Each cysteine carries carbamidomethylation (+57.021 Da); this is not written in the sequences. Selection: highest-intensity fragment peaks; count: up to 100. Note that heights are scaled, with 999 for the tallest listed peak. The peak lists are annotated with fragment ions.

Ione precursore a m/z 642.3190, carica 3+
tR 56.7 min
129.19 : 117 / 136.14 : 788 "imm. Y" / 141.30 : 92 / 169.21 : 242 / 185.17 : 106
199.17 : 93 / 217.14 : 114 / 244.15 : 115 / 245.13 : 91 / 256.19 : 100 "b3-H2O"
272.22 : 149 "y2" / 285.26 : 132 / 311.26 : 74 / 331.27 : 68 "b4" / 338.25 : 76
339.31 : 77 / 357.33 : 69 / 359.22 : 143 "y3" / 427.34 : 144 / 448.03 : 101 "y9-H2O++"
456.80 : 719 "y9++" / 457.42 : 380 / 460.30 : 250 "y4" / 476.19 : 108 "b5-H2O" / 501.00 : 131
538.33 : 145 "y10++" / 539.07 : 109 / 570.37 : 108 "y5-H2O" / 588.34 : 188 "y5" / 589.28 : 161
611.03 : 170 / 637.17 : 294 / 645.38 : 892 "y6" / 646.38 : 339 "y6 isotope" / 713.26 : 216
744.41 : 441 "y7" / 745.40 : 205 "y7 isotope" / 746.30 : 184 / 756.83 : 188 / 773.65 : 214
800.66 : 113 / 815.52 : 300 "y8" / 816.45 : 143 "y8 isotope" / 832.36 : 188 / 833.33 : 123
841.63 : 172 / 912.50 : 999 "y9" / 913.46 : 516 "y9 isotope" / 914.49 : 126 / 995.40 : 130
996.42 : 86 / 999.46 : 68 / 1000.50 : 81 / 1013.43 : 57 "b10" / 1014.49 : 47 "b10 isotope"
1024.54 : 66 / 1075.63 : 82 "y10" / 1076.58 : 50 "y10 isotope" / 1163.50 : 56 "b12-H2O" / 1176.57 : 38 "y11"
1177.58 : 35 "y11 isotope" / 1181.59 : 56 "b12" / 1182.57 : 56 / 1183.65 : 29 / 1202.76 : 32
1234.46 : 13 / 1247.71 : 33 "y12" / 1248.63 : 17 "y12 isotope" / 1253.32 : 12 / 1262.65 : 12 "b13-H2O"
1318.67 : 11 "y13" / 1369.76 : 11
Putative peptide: GSEGYLAATYPAVGQTSPR (near certain)
Mods: none | Molecular formula: C84H129N23O29 | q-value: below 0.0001 | Precursor neutral mass: 1923.935 Da | Residues whose order the peaks leave open: G1-G4, Y5-L6, P18-R19

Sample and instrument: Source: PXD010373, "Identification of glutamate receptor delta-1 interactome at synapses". The sample was sourced from Mus musculus. Experimental condition: strain: Swiss; material: brain synaptic membrane fraction; time: postnatal day 15; extract: immunoprecipitation, on-bead tryptic digest. Digestion: trypsin. Run on Orbitrap Fusion Lumos, fragmented with HCD. Fragment m/z values are accurate only to about 0.5.